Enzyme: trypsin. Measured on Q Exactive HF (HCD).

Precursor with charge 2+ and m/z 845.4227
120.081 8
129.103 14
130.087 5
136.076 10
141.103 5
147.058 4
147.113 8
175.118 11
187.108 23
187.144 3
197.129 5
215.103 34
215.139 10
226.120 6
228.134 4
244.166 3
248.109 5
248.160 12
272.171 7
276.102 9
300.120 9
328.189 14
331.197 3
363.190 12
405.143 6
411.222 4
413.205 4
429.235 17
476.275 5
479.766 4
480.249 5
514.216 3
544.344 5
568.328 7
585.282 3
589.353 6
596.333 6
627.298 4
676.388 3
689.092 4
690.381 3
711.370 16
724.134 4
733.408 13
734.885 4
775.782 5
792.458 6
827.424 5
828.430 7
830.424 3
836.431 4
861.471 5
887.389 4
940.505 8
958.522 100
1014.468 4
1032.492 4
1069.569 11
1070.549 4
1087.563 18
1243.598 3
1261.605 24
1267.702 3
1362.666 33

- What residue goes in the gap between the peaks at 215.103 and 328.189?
  gap=113.086; residue=leucine or isoleucine (L/I); residue mass=113.084

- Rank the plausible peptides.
    DVITC[Propionamide]EPQGSLIDTK (confidence 90%)

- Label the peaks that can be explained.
  129.10 [y1-H2O], 130.09 [y1-NH3], 147.11 [y1], 187.11 [a2], 187.14 [internal-IT-CO], 197.13 [internal-IT-H2O], 215.10 [b2], 215.14 [internal-IT], 226.12 [internal-PQ], 248.16 [y2], 276.10 [internal-TC[Propionamide]], 328.19 [b3], 363.19 [y3], 405.14 [internal-TC[Propionamide]E], 411.22 [b4-H2O], 429.24 [b4], 476.28 [y4], 479.77 [y9++], 589.35 [y5], 676.39 [y6], 733.41 [y7], 861.47 [y8], 940.51 [y9-H2O], 958.52 [y9], 1014.47 [b9], 1069.57 [y10-H2O], 1070.55 [y10-NH3], 1087.56 [y10], 1243.60 [y11-H2O], 1261.61 [y11], 1362.67 [y12]

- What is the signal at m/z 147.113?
  The peak at m/z 147.113 comes from y1, that is, the last residue (K), charge 1+.

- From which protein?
  Mediator of RNA polymerase II transcription subunit 12 (MED12, Q93074), residues 1647 to 1661.

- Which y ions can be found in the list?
  y1, y2, y3, y4, y5, y6, y7, y8, y9, y10, y11 and y12.

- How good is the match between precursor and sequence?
  Since the calculated m/z is 845.4218, the error works out to +1.0 ppm.